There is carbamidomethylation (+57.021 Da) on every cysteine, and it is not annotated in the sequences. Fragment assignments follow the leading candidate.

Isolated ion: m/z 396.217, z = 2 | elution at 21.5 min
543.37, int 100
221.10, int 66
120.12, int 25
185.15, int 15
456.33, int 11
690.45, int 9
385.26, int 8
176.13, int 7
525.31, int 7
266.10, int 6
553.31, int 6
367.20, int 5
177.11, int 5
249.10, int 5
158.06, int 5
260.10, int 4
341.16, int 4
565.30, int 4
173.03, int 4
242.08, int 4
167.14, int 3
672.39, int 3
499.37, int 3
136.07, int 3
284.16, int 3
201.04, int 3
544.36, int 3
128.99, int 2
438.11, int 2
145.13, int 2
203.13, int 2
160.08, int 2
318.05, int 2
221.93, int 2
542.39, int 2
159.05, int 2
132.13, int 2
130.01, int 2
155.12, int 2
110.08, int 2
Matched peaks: 185.15 = y1; 284.16 = y2; 385.26 = y3; 456.33 = y4; 543.37 = y5; 690.45 = y6; 249.10 = b2; 167.14 = y1-H2O; 367.20 = y3-H2O; 525.31 = y5-H2O; 672.39 = y6-H2O; 221.10 = a2; 120.12 = imm(F); 544.36 = y5 13C
Suggested sequence: TFSATVR[Label:13C(6)15N(4)], confident
PTMs: a heavy SILAC label on R7
Elemental formula: C28[13C]6H56N6[15N]4O11
Monoisotopic mass: 790.4213 Da
Matched intensity: 75%
Backbone bonds with an ion: 6 of 6
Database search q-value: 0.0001
Organism: Homo sapiens
Stretches of unproven order: none

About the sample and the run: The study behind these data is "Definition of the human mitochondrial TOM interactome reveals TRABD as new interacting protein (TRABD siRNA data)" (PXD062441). Sample source (organism): Homo sapiens. Sample details: strain: HEK293 Flp-In T-REx; material: whole cell lysate; medium: SILAC DMEM high glucose with 10% dialyzed FBS; time: 72 h after siRNA transfection; silac mix: TRABD siRNA versus non-targeting siRNA. Enzymatic digestion was performed using trypsin. Setup: Orbitrap Ascend, HCD. Fragment m/z values are accurate only to about 0.5.